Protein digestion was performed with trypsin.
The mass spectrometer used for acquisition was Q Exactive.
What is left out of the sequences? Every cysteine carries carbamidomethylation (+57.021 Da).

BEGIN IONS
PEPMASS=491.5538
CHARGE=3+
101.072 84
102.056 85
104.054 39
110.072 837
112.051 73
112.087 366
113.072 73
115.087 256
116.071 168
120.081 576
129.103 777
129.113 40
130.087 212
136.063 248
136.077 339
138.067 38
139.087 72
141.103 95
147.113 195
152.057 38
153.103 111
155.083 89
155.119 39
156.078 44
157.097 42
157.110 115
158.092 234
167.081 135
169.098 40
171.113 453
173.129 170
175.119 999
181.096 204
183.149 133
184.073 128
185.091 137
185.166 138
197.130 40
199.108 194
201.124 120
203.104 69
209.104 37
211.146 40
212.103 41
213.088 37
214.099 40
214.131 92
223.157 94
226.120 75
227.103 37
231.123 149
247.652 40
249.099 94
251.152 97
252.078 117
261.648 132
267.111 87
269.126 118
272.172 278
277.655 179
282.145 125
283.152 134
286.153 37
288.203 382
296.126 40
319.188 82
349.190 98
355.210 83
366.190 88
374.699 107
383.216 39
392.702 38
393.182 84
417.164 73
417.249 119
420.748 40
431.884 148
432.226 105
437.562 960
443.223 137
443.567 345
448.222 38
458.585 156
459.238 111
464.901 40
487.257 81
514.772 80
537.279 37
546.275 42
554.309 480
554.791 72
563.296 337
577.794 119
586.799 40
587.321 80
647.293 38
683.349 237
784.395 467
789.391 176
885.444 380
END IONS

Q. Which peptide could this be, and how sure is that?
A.
#1 RGS[Phospho]M[Oxidation]RPEPQYR, probability 99%

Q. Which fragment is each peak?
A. 101.07 is imm Q | 102.06 is imm E | 104.05 is imm M | 112.09 is imm R-NH3 | 129.11 is a1+ | 136.08 is imm Y | 157.11 is y1-H2O+ | 158.09 is y1-NH3+ | 175.12 is y1+ | 214.13 is b2+ | 283.15 is b3-H3PO4+ | 546.28 is y4-NH3+ | 563.30 is y4+ | 683.35 is b6-H3PO4+ | 789.39 is y6+

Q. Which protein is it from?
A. Uncharacterized protein (NCU05219, V5IP34), residues 424 to 434.